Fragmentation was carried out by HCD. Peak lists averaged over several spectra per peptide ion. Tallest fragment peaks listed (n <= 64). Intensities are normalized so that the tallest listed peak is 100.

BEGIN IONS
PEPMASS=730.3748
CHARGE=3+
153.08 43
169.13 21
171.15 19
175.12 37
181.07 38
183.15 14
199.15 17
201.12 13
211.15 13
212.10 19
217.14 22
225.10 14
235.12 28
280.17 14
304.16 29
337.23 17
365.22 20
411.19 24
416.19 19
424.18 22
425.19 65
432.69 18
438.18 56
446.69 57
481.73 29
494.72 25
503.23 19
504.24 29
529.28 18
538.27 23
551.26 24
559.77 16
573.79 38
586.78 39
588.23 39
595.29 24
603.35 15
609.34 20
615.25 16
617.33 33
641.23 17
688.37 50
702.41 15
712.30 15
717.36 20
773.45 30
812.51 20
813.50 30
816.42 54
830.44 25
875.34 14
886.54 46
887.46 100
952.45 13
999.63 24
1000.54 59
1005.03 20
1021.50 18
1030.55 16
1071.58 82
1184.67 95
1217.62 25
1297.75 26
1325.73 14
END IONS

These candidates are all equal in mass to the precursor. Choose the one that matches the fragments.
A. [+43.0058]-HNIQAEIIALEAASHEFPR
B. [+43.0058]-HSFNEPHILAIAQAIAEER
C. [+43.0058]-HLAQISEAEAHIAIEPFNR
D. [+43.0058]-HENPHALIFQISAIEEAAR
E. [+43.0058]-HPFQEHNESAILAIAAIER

[+43.0058]-HSFNEPHILAIAQAIAEER, labeled B.

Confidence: 99%
Fragment matches:
  175.12 y1
  304.16 y2
  504.24 y4
  617.33 y5
  688.37 y6
  816.42 y7
  887.46 y8
  1000.54 y9
  1071.58 y10
  1184.67 y11
  1297.75 y12
  1005.03 y18²⁺
  181.07 b1
  446.69 b7²⁺
  503.23 b8²⁺
  559.77 b9²⁺
  595.29 b10²⁺
  641.23 b5-NH3
  875.34 b7-NH3
  438.18 b7-NH3²⁺
  494.72 b8-NH3²⁺
  551.26 b9-NH3²⁺
  586.78 b10-NH3²⁺
  153.08 a1
  235.12 int. PH